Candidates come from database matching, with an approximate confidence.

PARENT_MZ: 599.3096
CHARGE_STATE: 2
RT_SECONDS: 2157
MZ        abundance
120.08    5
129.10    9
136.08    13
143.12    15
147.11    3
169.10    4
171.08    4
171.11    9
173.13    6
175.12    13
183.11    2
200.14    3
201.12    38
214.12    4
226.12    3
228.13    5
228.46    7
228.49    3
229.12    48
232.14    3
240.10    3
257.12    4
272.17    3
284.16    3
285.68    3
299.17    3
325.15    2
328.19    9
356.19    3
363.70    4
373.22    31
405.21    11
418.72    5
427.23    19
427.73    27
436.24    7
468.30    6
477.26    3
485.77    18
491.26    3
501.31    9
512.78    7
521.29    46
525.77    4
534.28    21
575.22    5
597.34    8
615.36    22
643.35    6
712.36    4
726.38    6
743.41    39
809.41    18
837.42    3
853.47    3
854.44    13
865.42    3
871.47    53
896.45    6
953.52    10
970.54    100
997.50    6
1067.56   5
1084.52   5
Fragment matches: y1+ 175.12; y2+ 272.17; y4+ 468.30; y5+ 597.34; y5++ 299.17; y6+ 712.36; y7+ 809.41; y7++ 405.21; y8+ 896.45; y9+ 997.50; y10+ 1084.52; b2+ 201.12; b2-H2O+ 183.11; b3-H2O+ 284.16; a2+ 173.13
Match: LSTSPDEPVPR
Posterior probability: 0.99
Other possibilities: none
Precursor mass error: +0.8 ppm
Matched intensity: 17%
Bonds covered: 9 of 10
Protein: Long-chain fatty acid transport protein 6 (SLC27A6, Q9Y2P4)

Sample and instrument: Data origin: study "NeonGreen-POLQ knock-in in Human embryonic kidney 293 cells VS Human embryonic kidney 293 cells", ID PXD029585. The biological material was derived from Homo sapiens. Peptides were generated by digestion with trypsin. Acquired on Orbitrap Exploris 480 with HCD.